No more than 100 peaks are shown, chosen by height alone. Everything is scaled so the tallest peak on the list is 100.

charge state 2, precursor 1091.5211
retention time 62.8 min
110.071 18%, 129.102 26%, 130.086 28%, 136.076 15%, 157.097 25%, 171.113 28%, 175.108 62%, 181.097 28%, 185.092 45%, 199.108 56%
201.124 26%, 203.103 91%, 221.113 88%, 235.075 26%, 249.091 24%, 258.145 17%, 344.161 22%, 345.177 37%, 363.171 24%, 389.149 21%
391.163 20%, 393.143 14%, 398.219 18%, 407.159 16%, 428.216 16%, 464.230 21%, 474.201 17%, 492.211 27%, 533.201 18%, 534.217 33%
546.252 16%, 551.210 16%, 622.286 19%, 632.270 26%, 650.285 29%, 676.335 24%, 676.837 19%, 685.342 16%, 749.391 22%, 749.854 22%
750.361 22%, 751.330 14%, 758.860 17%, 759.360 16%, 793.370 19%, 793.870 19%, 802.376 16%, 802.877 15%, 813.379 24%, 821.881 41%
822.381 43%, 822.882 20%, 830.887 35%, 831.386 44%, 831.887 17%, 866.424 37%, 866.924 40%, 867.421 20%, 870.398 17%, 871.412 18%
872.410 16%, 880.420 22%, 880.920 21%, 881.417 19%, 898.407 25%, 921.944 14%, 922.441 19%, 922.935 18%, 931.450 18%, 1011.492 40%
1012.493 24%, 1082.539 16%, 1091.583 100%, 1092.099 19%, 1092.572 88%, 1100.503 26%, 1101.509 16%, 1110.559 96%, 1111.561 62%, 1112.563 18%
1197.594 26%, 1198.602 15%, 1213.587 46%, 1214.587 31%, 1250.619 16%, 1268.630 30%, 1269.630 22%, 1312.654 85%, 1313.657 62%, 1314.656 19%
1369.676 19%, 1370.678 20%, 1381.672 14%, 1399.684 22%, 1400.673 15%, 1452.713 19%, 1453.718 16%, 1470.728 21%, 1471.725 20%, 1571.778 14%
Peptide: TTPTYGDLNHLVSATM(ox)SGVTT
Probability: 90%
Molecular formula: C92H148N24O35S; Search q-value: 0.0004
Identified fragments:
221.113,y2
464.230,y5
870.398,y9
1082.539,y11
203.103,b2
1100.503,b10
1213.587,b11
1312.654,b12
1399.684,b13
1470.728,b14
1571.778,b15
185.092,b2-H2O
546.252,b5-H2O
831.386,b8-H2O
1381.672,b13-H2O
1452.713,b14-H2O
175.108,a2
258.145,int. VSA
345.177,int. SGVT
391.163,int. M(ox)SGV
393.143,int. TM(ox)SG
407.159,int. SATM(ox)
534.217,int. PTYGD
110.071,immonium H
136.076,immonium Y
1101.509,b10 isotope
1214.587,b11 isotope
1313.657,b12 isotope
1314.656,b12 2nd isotope
1453.718,b14-H2O isotope
1471.725,b14 isotope

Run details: Organisms in this study: Escherichia coli and Homo sapiens. A549 cells infected with Salmonella enterica; MAPP proteasome-peptide isolation, proteasome pull-down and whole-cell extract; trypsin digestion for shotgun; label-free LC-MS/MS on Orbitrap Exploris 480. The sample: strain: A549; material: cells. Prep note: protease digestion skipped. For these measurements the instrument was Orbitrap Exploris 480 and fragmentation was done by HCD.